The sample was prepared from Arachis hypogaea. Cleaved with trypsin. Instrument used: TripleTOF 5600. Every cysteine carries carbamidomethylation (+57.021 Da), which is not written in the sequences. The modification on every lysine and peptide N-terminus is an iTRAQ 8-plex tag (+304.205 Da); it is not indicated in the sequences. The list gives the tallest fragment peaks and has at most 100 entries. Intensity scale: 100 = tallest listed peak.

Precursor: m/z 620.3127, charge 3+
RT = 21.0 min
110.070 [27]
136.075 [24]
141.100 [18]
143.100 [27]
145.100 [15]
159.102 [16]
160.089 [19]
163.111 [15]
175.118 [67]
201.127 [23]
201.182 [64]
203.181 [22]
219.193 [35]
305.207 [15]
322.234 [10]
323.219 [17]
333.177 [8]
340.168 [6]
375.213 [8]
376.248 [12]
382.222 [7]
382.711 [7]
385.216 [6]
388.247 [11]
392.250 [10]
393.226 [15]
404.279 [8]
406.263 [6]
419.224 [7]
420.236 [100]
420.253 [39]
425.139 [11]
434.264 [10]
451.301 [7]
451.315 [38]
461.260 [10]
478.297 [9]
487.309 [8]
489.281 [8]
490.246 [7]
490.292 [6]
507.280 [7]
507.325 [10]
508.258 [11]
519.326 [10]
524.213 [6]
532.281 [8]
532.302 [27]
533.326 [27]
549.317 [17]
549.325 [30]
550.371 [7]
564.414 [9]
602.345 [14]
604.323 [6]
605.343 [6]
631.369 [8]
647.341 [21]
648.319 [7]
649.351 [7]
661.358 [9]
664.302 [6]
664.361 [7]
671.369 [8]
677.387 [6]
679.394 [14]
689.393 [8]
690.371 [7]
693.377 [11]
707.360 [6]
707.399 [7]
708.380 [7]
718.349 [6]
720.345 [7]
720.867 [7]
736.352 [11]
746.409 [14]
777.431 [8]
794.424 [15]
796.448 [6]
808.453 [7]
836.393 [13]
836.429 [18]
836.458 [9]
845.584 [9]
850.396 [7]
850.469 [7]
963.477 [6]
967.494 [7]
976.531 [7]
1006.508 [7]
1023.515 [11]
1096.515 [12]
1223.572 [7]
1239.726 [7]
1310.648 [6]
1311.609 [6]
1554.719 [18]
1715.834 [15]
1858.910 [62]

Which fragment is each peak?
175.12 y(1); 375.21 AFR internal; 392.25 a(1); 420.24 b(1); 461.26 y(3)-NH3; 478.30 y(3); 490.25 DAFR internal; 532.30 y(4)-NH3; 533.33 b(2); 549.33 y(4); 602.35 b(3)-H2O; 664.36 y(5); 679.39 a(4); 707.40 b(4); 720.35 y(12)++; 836.43 b(5); 1023.52 y(8); 1096.52 b(7)

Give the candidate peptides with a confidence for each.
#1 DLSSEMEVDAFRR [99%]

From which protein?
Ribosomal RNA-processing protein 43 (Ahy_A06g026779, A0A445CLN9), residues 9 to 21.

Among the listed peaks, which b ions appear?
b1, b2, b4, b5 and b7.

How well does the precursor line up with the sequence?
The deviation from the calculated m/z of 620.3139 is -1.9 ppm.

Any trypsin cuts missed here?
1 left uncut: after R12.